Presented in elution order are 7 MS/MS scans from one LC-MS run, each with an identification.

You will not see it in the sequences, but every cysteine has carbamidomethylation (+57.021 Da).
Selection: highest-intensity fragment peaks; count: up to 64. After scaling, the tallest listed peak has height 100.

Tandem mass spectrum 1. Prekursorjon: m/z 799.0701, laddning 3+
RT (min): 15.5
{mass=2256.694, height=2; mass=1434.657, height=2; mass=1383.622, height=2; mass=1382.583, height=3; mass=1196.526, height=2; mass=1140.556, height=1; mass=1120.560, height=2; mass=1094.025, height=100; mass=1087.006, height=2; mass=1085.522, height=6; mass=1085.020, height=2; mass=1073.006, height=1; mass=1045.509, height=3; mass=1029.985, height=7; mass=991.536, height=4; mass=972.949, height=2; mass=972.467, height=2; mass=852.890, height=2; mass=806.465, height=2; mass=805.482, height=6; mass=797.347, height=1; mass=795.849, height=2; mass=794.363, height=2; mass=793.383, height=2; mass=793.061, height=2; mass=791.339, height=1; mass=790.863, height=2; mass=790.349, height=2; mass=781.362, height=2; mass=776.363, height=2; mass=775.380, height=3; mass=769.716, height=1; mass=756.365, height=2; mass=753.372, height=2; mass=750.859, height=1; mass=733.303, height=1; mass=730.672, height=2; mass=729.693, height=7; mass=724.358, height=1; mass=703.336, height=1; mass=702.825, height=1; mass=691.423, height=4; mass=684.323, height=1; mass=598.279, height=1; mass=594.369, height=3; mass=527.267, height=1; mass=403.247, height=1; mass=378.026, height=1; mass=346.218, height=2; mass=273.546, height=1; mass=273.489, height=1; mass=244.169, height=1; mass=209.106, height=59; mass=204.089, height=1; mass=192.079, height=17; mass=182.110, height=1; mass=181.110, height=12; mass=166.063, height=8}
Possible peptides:
1) AHPCLRPEGEQEGEGGPPPRPK [0.90]
Calculated mass: 2394.1499 Da
Explained intensity: 73%
Species: Homo sapiens
Order not shown by the fragments: C4-Q11, G13-E14, P18-R20, P21-K22
Annotation:
181.110,a2
209.106,b2
244.169,y2
346.218,y6++
594.369,y5
691.423,y6
702.825,b12++
729.693,y20+++
753.372,int PCLRPE
775.380,y21+++
793.061,parent-H2O+++
793.383,parent-NH3+++
795.849,b14++
805.482,y8
852.890,b16++
991.536,y10
1045.509,y19++
1085.020,y20-H2O++
1085.522,y20-NH3++
1094.025,y20++
1120.560,y11

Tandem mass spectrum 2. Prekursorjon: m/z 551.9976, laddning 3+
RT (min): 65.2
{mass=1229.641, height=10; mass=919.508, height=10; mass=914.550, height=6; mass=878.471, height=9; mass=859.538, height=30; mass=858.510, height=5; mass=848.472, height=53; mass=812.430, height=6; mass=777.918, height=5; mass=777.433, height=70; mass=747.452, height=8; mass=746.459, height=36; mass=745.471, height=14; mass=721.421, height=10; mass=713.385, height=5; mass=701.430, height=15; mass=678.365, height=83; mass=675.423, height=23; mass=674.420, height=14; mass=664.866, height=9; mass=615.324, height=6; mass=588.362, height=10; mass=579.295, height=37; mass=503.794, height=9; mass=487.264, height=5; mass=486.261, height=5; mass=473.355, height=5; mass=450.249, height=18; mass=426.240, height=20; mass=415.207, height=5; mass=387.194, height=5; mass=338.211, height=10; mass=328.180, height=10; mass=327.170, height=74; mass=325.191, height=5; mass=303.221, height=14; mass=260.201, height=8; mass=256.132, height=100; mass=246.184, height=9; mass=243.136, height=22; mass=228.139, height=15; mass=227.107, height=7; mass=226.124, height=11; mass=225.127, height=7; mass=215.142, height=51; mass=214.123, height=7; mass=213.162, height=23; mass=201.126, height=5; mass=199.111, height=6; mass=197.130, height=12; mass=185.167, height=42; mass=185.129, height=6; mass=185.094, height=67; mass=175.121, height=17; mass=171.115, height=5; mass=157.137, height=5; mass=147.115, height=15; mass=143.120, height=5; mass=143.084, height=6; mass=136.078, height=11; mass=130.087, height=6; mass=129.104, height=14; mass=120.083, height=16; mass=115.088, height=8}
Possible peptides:
1) VIIVDAENVLVADKR [0.90]
Calculated mass: 1652.9461 Da
Explained intensity: 13%
Species: Homo sapiens
Order not shown by the fragments: V1-I2, D5-E7, N8-V9, L10-D13
Annotation:
175.121,y1
185.167,a2
213.162,b2
303.221,y2
615.324,y11++
664.866,y12++
701.430,y6
721.421,y13++
914.550,y8
1229.641,y11

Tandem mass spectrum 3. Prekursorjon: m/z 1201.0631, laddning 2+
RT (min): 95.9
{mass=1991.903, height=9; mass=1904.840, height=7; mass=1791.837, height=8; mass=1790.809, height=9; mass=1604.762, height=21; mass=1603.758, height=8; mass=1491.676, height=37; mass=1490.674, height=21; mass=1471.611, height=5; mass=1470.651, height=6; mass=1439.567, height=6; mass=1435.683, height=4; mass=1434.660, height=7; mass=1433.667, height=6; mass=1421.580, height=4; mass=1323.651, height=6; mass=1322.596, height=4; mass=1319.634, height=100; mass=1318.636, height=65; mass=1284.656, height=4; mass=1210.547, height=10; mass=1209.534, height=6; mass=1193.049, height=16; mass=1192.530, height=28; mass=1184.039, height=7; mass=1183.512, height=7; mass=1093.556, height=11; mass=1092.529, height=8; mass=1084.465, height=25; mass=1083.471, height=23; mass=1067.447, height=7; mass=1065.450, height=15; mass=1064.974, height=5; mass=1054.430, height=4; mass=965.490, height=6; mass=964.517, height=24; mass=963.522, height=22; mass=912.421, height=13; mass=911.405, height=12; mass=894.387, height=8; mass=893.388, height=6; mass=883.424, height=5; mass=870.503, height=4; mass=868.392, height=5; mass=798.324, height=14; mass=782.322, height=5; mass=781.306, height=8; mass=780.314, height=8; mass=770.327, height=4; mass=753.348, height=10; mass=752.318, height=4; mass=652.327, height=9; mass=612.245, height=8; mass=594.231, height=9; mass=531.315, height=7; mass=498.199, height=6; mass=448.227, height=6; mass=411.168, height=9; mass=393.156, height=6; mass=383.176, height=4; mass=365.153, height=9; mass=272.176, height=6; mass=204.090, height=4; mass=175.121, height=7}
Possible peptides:
1) ESGHSNWLGDPEEPLTGFSWR [0.99]
Calculated mass: 2400.0771 Da
Explained intensity: 68%
Species: Homo sapiens
Order not shown by the fragments: E1-H4, P11-E12, P14-T16, G17-F18, S19-W20
Annotation:
175.121,y1
393.156,b4-H2O
411.168,b4
448.227,y3
498.199,b5
594.231,b6-H2O
612.245,b6
652.327,y5
770.327,a7
780.314,b7-H2O
781.306,b7-NH3
798.324,b7
893.388,b8-H2O
894.387,b8-NH3
911.405,b8
963.522,y8
964.517,y8 iso1
1065.450,b10-H2O
1083.471,b10
1084.465,b10 iso1
1092.529,y9
1192.530,parent-NH3++
1318.636,y11
1319.634,y11 iso1
1421.580,b13-NH3
1433.667,y12
1434.660,y12 iso1
1490.674,y13
1491.676,y13 iso1
1603.758,y14

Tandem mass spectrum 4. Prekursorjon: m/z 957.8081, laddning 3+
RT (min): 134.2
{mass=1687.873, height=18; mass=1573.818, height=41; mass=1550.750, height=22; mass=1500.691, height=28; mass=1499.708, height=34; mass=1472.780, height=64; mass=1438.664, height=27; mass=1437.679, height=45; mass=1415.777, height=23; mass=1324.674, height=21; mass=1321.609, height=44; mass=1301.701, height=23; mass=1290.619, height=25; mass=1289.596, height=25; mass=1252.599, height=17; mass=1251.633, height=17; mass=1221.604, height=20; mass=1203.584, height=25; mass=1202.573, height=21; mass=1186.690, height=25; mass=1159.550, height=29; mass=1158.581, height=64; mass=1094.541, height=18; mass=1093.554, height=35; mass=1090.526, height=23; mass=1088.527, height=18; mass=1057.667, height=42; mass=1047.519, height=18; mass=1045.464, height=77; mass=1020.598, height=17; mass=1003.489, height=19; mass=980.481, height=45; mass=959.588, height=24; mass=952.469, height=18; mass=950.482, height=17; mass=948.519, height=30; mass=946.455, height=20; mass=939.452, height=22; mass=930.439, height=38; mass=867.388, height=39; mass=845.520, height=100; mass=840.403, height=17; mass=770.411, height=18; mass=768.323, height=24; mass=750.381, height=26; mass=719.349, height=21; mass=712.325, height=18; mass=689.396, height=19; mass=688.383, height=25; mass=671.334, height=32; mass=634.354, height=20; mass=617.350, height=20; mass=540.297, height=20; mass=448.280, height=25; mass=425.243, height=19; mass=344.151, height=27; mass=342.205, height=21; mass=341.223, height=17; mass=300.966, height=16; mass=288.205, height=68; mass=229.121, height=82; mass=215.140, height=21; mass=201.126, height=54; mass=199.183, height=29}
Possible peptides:
1) VEESGEHVILGTGELYLDCVMHDLR [0.99]
Calculated mass: 2870.3579 Da
Explained intensity: 38%
Species: Homo sapiens
Order not shown by the fragments: V1-E2, E3-H7, G11-T12, G13-E14, Y16-L17, H22-D23, L24-R25
Annotation:
201.126,a2
229.121,b2
288.205,y2
540.297,y4
671.334,y5
719.349,b14++
768.323,b7
770.411,y6
867.388,b8
930.439,y7
946.455,y16++
980.481,b9
1045.464,y8
1093.554,b10
1251.633,b12
1290.619,b13-H2O
1321.609,y10
1437.679,b14
1550.750,b15
Another precursor seems to contribute: EVLTGNDEVIGQVLSTLK (2+), giving b3 342.205, y4 448.280, y8 845.520, y10 1057.667, y13 1415.777

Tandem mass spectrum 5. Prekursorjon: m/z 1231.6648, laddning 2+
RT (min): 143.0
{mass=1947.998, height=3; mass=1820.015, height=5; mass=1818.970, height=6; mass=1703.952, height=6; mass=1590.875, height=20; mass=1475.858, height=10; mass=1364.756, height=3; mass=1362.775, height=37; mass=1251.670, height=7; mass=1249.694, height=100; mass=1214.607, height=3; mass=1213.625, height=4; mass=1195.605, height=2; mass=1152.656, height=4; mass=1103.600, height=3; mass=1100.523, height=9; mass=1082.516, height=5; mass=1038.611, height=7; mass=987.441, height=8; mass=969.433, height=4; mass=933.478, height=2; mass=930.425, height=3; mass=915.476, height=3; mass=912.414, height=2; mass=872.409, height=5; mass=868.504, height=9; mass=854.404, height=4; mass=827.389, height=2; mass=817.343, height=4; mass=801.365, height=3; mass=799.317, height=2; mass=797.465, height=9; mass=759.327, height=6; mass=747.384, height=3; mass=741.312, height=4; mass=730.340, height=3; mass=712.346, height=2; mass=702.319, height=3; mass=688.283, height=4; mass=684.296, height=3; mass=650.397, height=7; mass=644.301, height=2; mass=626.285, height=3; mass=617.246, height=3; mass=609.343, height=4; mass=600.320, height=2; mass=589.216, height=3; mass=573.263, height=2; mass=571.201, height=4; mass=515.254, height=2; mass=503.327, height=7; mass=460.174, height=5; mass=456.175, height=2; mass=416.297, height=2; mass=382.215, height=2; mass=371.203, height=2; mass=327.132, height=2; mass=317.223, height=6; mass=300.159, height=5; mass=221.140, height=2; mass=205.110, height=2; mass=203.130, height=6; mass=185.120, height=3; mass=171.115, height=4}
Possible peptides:
1) GIEAGSEDIDILPNGLAFFSVGLK [0.99]
Calculated mass: 2461.2741 Da
Explained intensity: 67%
Species: Homo sapiens
Order not shown by the fragments: G1-I2, G5-S6, G15-L16, G22-K24
Annotation:
171.115,b2
300.159,b3
317.223,y3
371.203,b4
382.215,int LPNG
416.297,y4
503.327,y5
515.254,b6
600.320,int PNGLAF
626.285,b7-H2O
644.301,b7
650.397,y6
741.312,b8-H2O
759.327,b8
797.465,y7
854.404,b9-H2O
868.504,y8
872.409,b9
969.433,b10-H2O
987.441,b10
1038.611,y10
1082.516,b11-H2O
1100.523,b11
1152.656,y11
1195.605,b12-H2O
1213.625,b12
1249.694,y12
1362.775,y13
1475.858,y14

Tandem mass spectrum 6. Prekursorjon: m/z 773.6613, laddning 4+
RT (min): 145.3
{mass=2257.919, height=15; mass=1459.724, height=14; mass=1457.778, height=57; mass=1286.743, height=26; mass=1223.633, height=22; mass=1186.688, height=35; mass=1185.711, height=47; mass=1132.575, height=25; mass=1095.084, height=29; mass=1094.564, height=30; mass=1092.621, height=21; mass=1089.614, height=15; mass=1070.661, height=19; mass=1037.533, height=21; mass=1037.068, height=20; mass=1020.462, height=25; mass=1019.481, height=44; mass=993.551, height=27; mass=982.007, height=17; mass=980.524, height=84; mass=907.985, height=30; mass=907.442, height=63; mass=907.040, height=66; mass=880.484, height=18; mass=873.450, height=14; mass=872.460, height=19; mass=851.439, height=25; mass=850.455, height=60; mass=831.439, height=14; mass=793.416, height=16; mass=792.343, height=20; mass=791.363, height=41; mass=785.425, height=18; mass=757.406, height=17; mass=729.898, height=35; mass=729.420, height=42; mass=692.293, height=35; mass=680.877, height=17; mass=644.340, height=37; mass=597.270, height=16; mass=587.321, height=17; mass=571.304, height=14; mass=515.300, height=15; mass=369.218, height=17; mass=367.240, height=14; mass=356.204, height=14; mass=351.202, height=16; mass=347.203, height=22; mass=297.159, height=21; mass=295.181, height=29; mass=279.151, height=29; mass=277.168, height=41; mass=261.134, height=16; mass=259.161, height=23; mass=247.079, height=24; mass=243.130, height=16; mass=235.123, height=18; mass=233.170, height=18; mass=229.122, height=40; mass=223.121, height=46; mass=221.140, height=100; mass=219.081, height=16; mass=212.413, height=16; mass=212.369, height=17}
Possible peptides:
1) MASCLEVLDLFLNQPHMVLSSFVLAEK [0.90]
Calculated mass: 3090.5592 Da
Explained intensity: 19%
Species: Homo sapiens
Order not shown by the fragments: M1-L8, F11-L12, H16-M17, S20-K27
Annotation:
680.877,y12++
793.416,y14++
850.455,y15++
880.484,y8
980.524,y17++
993.551,y9
1037.068,y18++
1092.621,y10
1094.564,y19++
1457.778,y13

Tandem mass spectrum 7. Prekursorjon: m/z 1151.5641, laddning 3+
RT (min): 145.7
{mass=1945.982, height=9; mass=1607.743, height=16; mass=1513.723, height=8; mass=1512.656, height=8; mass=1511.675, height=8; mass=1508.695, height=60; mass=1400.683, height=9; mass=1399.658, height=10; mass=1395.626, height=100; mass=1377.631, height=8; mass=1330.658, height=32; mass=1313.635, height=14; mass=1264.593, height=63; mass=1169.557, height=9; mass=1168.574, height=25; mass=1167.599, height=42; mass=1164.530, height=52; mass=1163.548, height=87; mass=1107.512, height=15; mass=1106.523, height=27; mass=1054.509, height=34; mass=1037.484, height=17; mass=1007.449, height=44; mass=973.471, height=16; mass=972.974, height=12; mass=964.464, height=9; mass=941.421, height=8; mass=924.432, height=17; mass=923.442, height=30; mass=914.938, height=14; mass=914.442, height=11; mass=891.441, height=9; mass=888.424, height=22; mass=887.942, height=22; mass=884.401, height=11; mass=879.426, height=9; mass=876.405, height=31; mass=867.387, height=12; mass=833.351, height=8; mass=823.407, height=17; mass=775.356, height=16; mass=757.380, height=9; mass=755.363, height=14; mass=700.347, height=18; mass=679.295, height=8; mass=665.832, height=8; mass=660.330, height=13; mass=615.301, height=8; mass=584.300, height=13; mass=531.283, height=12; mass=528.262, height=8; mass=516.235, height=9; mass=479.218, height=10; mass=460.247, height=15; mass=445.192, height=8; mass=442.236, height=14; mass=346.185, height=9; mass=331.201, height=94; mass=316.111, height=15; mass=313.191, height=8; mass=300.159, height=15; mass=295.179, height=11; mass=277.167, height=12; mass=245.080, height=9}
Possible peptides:
1) QENHFVEGLLYSLDEAVIMTGVMTDEAEPSK [0.99]
Calculated mass: 3451.6163 Da
Explained intensity: 78%
Species: Homo sapiens
Order not shown by the fragments: Q1-V6, S12-D14, P29-K31
Annotation:
245.080,int DE
300.159,int EGL
313.191,y3-H2O
331.201,y3
346.185,int IMT
442.236,y4-H2O
460.247,y4
479.218,int YSLD
531.283,y5
584.300,b10++
660.330,y6
665.832,b11++
700.347,b12-H2O++
755.363,b6
757.380,b13-NH3++
775.356,y7
823.407,b14++
867.387,b7-NH3
876.405,y8
879.426,b15-NH3++
884.401,b7
887.942,b15++
914.442,b16-H2O++
914.938,b16-NH3++
923.442,b16++
941.421,b8
964.464,b17-NH3++
972.974,b17++
973.471,b17++ iso1
1007.449,y9
1037.484,b9-NH3
1054.509,b9
1106.523,y10
1163.548,y11
1167.599,b10
1264.593,y12
1313.635,b11-NH3
1330.658,b11
1377.631,y13-H2O
1395.626,y13
1400.683,b12-NH3
1508.695,y14

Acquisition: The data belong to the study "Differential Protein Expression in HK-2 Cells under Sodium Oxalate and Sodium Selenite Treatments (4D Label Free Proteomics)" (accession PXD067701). The sample was taken from Homo sapiens. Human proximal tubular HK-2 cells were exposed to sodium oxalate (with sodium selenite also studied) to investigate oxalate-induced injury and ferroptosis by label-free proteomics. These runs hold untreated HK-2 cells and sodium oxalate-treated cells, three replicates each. Recorded for this sample: strain: HK-2; material: cells; treatment: sodium oxalate. The sample was digested using trypsin. Mass spectrometer: Q Exactive. Fragmentation method: HCD.